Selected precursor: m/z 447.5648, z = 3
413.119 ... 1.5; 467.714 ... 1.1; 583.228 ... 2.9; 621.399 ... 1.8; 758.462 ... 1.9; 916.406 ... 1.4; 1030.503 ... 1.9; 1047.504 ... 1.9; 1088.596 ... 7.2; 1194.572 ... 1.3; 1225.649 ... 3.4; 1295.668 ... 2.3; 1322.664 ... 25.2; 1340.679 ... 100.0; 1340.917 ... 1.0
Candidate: DHC(+57.02)VAHK(+86.04)LFK, probability 90%
Modified residues: carbamidomethylation on C3 and hydroxyisobutyrylation on K7
Elemental formula: C60H93N17O16S
Calculated monoisotopic mass: 1339.6707 Da
Error: +1.4 ppm
Cleavages seen: 8 of 9
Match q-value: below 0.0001
Source protein: Cytochrome b-c1 complex subunit 6, mitochondrial (Uqcrh, P99028)
Residues: 77-86
Assigned peaks: {"b3": 413.119, "b7++": 467.714, "b5": 583.228, "y4": 621.399, "y5": 758.462, "b7-H2O": 916.406, "b8": 1047.504, "y8": 1088.596, "b9": 1194.572, "y9": 1225.649, "precursor": 1340.679}

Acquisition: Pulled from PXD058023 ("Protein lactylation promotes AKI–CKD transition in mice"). The sample is from Mus musculus. Recorded for this sample: material: kidney. The digestion used trypsin. The instrument in this experiment was timsTOF Pro. Peaks come from MaxQuant's processed lists, in which most multiply charged fragments are given as 1+.